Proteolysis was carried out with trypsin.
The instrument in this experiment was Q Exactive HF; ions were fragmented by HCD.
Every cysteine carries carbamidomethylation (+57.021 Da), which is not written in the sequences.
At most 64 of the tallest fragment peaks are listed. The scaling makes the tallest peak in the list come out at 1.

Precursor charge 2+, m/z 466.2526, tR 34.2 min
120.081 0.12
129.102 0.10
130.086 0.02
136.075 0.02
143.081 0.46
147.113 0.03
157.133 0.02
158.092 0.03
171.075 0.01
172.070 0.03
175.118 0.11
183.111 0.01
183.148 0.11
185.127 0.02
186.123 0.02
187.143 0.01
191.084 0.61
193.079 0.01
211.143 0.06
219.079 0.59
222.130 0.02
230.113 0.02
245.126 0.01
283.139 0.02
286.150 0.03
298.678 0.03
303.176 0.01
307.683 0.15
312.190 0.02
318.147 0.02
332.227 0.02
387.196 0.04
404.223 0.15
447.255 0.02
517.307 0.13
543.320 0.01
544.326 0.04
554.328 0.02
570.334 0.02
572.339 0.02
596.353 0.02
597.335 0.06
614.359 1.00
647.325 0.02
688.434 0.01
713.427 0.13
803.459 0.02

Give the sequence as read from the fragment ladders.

Given a precursor m/z of 466.2526 and a charge of 2+, the neutral mass equals 930.491 Da.

Start at 19.018 (water plus a proton) and follow the y series from the C-terminus:
y1 175.118: +156.100 = R
y2 303.176: +128.058 = Q
y3 404.223: +101.047 = T
y4 517.307: +113.084 = L/I
y5 614.359: +97.052 = P
y6 713.427: +99.068 = V
From the final y ion to the whole peptide (MH+): 218.07 = tentatively A + M(+15.99), or M + S, order unknown

Starting from a proton (1.007), the b series reads from the N-terminus:
b2 219.079: +218.072 = tentatively A + M(+15.99), or M + S, order unknown
b3 318.147: +99.068 = V

Combined: {218.072}VPLTQR. These steps give only the mass of each gap. I and L are not distinguished.

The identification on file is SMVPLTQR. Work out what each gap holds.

218.072 Da is SM, whose residues add up to 218.073.
Total: 930.496 Da calculated, 930.491 Da from the precursor.

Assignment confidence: high, 99%
Annotated peaks: 158.092 y1-NH3, 175.118 y1, 183.148 int PL-CO, 191.084 a2, 211.143 int PL, 219.079 b2, 230.113 int TQ, 286.150 y2-NH3, 298.678 y5-H2O²⁺, 303.176 y2, 307.683 y5²⁺, 312.190 int PLT, 318.147 b3, 387.196 y3-NH3, 404.223 y3, 517.307 y4, 596.353 y5-H2O, 597.335 y5-NH3, 614.359 y5, 713.427 y6